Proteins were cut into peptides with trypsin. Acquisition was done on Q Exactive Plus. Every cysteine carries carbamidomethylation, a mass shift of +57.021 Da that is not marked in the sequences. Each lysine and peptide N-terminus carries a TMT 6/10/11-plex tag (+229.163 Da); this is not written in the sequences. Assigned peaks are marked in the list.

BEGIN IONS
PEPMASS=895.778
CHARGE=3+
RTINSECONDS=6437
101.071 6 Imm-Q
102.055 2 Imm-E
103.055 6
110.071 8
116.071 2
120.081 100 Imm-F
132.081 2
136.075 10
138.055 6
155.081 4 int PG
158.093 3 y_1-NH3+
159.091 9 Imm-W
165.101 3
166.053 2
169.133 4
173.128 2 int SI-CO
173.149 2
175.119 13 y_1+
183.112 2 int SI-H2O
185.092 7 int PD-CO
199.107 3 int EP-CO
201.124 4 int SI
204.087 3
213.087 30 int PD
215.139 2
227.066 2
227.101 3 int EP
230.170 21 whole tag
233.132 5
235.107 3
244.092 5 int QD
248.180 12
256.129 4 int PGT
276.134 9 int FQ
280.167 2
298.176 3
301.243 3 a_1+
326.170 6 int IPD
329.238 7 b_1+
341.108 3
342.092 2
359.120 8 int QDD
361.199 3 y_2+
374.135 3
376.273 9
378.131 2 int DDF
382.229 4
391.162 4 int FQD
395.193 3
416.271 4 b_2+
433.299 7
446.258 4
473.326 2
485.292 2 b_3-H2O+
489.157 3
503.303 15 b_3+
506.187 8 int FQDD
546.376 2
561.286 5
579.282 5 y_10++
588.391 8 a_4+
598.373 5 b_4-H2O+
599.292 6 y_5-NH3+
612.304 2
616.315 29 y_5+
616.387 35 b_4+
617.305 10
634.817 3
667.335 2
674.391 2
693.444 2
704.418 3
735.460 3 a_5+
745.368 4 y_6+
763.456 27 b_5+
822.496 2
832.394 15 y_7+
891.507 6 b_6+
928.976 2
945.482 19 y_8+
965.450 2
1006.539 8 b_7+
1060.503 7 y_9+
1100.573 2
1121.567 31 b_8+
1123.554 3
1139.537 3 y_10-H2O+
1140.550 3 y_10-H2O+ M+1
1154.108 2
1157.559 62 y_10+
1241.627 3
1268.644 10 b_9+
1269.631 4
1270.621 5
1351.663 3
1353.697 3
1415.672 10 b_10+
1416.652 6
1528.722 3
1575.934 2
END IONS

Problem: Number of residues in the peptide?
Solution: Residue count: 21.

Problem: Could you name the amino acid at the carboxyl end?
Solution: Residue: arginine (R).

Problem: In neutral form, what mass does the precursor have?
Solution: First m/z − 1.00728, then × 3: 2684.312 Da.

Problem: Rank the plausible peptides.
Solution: VSSIFQDDFM[Oxidation]IPDISEPGTWR (prob. 99%)

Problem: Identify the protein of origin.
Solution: C4a anaphylatoxin (LOC481722, A0A8P0PB17), residues 346 to 366; the same sequence is also encoded elsewhere (other genes: 1).